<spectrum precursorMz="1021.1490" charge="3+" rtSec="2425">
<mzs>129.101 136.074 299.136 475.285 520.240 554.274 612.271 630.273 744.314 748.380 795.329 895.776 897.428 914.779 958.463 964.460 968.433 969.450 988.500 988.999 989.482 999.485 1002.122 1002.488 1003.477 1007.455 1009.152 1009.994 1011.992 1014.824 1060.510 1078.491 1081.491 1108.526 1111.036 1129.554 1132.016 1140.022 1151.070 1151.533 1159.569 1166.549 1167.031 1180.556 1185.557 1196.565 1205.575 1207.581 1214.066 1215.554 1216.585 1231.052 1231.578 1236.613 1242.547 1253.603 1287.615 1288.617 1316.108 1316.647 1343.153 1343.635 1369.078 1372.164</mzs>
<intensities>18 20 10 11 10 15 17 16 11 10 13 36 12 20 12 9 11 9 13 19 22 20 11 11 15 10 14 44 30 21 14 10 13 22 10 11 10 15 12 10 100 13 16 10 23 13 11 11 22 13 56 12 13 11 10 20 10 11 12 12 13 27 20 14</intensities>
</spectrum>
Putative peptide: GMMGPGVNPTTPEAEENLKSC(cam)LSADIQSK (confidence 90%)
Monoisotopic mass: 3060.4202 Da | Error: +1.6 ppm | Observed mass: 3060.425 Da | Order not shown by the fragments: G1-M2, P5-V7, P12-L18, S20-L22, S23-D25, I26-K29
Assigned peaks:
m/z 129.101: y1-H2O
m/z 475.285: y4
m/z 612.271: b7-H2O
m/z 630.273: b7
m/z 744.314: b8
m/z 748.380: y7
m/z 914.779: y26 3+
m/z 958.463: y27 3+
m/z 968.433: b19-H2O 2+
m/z 1003.477: y9-H2O
m/z 1009.994: y18 2+
m/z 1060.510: y19 2+
m/z 1108.526: y10
m/z 1111.036: y20 2+
m/z 1159.569: y21 2+
m/z 1207.581: y22-H2O 2+
m/z 1216.585: y22 2+
m/z 1236.613: y11
m/z 1343.153: y25 2+

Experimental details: Recorded for this sample: run type: standard. The experiment used HCD for fragmentation. Sample: chemically synthesised peptides.